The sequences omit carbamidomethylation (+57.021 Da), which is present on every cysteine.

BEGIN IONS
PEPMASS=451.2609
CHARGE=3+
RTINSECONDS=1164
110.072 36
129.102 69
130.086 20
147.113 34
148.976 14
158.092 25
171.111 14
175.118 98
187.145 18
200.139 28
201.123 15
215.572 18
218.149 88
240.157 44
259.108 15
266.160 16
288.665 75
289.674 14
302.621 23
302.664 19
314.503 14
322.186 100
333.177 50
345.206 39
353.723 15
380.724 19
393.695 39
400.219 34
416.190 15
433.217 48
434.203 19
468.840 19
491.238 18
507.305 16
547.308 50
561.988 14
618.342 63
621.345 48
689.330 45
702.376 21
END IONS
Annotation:
- 218.149: y2
- 129.102: y1-H2O
- 618.342: y6
- 333.177: y3
- 547.308: y5
- 621.345: b6
- 110.072: imm H
- 147.113: y1
- 400.219: internal NIAT
- 200.139: y2-H2O
- 130.086: y1-NH3
- 302.664: b6-NH3²⁺
- 266.160: b2
- 507.305: b5
- 201.123: y2-NH3
Sequence: HKGAINIATIDAK
Confidence: near certain, 99%
Mods: none
Chemical formula: C59H102N18O18
Calculated mass: 1350.7619 Da
Share of listed intensity explained: 43%
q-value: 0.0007
Protein match: Protein disulfide-isomerase (ASPBRDRAFT_191653, A0A1L9UUR7)
Protein positions: 277-289
Observed mass: 1350.761 Da
Residues whose order the peaks leave open: H1-K2, G3-I5, T9-I10

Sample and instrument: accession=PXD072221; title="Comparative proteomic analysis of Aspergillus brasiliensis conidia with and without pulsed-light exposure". Organism of origin: Aspergillus brasiliensis CBS 101740. Sample details: strain: CBS 101740; material: conidia; treatment: pulsed light; dose: 1.24 J/cm2. Peptides were produced with trypsin as the protease. Note that the instrument was Q Exactive HF.